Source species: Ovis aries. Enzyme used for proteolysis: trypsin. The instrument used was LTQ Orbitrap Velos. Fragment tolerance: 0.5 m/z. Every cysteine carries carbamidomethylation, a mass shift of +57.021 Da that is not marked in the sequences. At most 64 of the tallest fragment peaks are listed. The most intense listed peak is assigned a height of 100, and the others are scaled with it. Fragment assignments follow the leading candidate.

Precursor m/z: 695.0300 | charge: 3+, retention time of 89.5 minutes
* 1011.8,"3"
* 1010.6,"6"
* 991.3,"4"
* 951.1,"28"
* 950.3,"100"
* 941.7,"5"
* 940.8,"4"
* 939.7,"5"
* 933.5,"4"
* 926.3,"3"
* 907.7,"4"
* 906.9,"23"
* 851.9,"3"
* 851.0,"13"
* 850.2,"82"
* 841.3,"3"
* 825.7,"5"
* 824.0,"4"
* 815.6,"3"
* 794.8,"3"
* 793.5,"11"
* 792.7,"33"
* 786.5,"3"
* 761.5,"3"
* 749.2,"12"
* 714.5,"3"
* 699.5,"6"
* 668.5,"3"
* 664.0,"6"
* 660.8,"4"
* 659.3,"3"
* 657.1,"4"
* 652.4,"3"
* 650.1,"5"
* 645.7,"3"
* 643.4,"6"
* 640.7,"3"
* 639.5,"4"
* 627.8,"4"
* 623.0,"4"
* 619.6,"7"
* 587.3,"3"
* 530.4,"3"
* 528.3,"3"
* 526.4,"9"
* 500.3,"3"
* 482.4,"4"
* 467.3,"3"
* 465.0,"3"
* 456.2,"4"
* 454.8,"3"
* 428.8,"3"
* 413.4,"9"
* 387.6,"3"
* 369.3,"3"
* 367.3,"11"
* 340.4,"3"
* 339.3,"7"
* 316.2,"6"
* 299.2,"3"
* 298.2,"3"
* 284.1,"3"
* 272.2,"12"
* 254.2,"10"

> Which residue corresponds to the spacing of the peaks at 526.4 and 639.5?
For a gap of 113.1, the match is leucine or isoleucine (L/I), with residue mass 113.1.

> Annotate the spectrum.
ion	m/z
y3	413.4
y4	526.4
y5	639.5
y6	825.7
y7	939.7
y8	1010.6
y10++	619.6
y11++	699.5
y12++	749.2
y13++	792.7
y14++	850.2
y15++	906.9
y16++	950.3
b3	272.2
b5	500.3
b6	587.3
b3-H2O	254.2
b4-H2O	367.3
b7-H2O	668.5
y7 M+1	940.8
y8 M+1	1011.8

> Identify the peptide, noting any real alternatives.
1) ALSLDSVCNIANWIITHR (99%)

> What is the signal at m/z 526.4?
The ion observed at m/z 526.4 is y4. It represents the last 4 residues (ITHR), charge 1+.

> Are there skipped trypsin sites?
No, none.